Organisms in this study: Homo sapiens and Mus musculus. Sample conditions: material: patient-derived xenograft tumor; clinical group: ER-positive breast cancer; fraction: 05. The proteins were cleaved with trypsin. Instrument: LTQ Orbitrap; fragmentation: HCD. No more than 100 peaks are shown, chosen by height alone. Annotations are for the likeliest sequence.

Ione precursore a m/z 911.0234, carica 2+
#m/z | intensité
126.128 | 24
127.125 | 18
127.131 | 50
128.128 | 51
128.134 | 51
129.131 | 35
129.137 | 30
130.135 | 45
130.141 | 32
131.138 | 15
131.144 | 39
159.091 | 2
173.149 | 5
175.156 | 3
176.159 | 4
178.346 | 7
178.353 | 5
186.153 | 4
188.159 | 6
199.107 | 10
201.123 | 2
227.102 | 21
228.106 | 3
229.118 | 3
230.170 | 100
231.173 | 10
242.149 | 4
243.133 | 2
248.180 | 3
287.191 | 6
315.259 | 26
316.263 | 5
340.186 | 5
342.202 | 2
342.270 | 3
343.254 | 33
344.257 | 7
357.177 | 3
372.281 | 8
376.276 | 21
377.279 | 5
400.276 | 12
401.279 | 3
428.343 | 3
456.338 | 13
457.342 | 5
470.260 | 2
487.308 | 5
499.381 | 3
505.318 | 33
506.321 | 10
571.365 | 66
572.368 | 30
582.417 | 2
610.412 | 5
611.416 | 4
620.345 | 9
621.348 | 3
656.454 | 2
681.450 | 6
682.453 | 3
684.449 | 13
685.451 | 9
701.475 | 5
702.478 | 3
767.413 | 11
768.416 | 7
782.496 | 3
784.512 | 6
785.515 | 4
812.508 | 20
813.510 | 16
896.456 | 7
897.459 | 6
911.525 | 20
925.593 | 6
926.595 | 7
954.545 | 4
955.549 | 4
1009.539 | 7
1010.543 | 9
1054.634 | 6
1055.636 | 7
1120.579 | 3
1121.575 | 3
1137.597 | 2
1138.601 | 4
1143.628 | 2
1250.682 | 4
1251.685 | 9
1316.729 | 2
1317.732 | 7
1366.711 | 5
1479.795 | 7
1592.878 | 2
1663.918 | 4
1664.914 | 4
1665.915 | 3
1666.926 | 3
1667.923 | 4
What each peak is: y1 +K[TMT6plex] 376.276, y2 +E 505.318, y3 +D 620.345, y4 +F 767.413, y5 +E 896.456, y6 +L 1009.539, y7 +Q 1137.597, y8 +L 1250.682, b1 +[TMT6plex]-I 343.254, b2 +L 456.338, b3 +D 571.365, b4 +L 684.449, b5 +Q 812.508, b6 +L 925.593, b7 +E 1054.634, b9 +FD 1316.729, y2-H2O 487.308, y7-NH3 1120.579, a1 315.259, a2 428.343, a4 656.454, a5 784.512, internal LD-CO 201.123, internal LD 229.118, internal LQ 242.149, internal LE 243.133, internal LDL 342.202, internal DLQ 357.177, internal LDLQ 470.260, tag ion 230.170, tag reporter 126.128, tag reporter 127.125, tag reporter 127.131, tag reporter 128.128, tag reporter 128.134, tag reporter 129.131, tag reporter 129.137, tag reporter 130.135, tag reporter 130.141, tag reporter 131.138, tag reporter 131.144, tag ion iso1 231.173, a1 iso1 316.263, b1 iso1 344.257, y1 iso1 377.279, b2 iso1 457.342, y2 iso1 506.321, b3 iso1 572.368, y3 iso1 621.348, b4 iso1 685.451, y4 iso1 768.416, a5 iso1 785.515, b5 iso1 813.510, y5 iso1 897.459, b6 iso1 926.595, y6 iso1 1010.543, b7 iso1 1055.636, y7-NH3 iso1 1121.575
Putative peptide: [TMT6plex]-ILDLQLEFDEK[TMT6plex] [0.99]
Mods: a TMT 6/10/11-plex tag on the N-terminus and a TMT 6/10/11-plex tag on K11
Matched intensity: 81%
Bonds covered: 10 of 10
Protein: Leucine--tRNA ligase, cytoplasmic (LARS1, Q9P2J5)
Protein positions: 1007-1017
Taxon: Homo sapiens
Precursor neutral mass: 1820.032 Da